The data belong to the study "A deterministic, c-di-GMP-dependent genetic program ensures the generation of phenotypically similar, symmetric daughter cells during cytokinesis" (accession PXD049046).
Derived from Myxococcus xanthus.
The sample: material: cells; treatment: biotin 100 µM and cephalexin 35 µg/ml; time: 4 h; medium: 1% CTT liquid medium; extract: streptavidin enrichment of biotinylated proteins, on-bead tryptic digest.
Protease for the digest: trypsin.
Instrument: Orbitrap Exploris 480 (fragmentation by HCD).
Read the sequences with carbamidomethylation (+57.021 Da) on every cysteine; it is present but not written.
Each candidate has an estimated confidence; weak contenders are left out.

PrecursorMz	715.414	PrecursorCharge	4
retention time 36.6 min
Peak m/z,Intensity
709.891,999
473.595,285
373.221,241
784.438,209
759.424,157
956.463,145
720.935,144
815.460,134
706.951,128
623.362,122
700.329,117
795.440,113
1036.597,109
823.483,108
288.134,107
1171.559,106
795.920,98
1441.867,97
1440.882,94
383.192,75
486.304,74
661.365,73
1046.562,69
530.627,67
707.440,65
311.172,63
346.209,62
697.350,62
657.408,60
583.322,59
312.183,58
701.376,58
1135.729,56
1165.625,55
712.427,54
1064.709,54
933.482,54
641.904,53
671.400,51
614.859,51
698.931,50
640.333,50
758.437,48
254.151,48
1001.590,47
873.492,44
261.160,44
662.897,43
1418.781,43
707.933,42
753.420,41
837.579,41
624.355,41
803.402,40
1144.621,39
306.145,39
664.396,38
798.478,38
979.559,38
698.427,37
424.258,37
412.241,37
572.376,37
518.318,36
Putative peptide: GTFANIRLKNLLVPGVEGGVTVHIPTR
Match confidence: 0.99
Mods: none
Chemical formula: C129H216N38O35
Monoisotopic mass: 2857.6290 Da
Matched intensity: 57%
Bonds covered: 14 of 26
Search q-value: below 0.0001
Explained peaks: 373.221 y3 +PTR | 486.304 y4 +I | 623.362 y5 +H | 312.183 y5++ | 823.483 y7 +TV | 412.241 y7++ | 979.559 y9 +GV | 1036.597 y10 +G | 1165.625 y11 +E | 583.322 y11++ | 661.365 y13++ +GV | 1418.781 y14 +P | 709.891 y14++ | 473.595 y14+++ | 759.424 y15++ +V | 306.145 b3 +GTF | 873.492 b8 | 1001.590 b9 +K | 614.859 b11++ +NL | 671.400 b12++ +L | 1440.882 b13 +V | 720.935 b13++ | 701.376 y14-NH3++ | 288.134 b3-H2O | 662.897 b12-NH3++ | 712.427 b13-NH3++ | 254.151 internal VPG | 383.192 internal PGVE